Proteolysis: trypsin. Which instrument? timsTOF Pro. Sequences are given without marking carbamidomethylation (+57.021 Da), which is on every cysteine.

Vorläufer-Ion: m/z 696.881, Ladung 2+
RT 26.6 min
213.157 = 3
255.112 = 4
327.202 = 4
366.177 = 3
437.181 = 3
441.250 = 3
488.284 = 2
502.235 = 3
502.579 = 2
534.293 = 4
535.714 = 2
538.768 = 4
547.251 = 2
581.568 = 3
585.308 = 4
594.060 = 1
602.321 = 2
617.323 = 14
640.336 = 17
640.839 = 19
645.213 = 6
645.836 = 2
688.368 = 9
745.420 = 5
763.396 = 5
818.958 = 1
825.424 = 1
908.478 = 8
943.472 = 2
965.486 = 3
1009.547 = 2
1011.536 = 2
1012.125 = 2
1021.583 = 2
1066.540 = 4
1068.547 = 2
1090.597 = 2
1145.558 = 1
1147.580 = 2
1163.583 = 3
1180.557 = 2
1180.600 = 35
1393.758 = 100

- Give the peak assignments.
  b2+ = 213.157; b3+ = 327.202; y4+ = 488.284; YKEI internal = 534.293; y5+ = 617.323; y11++ = 640.336; y11++ isotope = 640.839; precursor-NH3++ = 688.368; y6+ = 745.420; y7+ = 908.478; y8+ = 1009.547; y9+ = 1066.540; y10-NH3+ = 1163.583; y10+ = 1180.600

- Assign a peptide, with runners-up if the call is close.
  1. LVNGTYKEIAER (secure)

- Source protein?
  8-amino-7-oxononanoate synthase (BKM63_13060, A0A1J7BRY0), residues 402 to 413 (other genes whose proteins hold it: 1).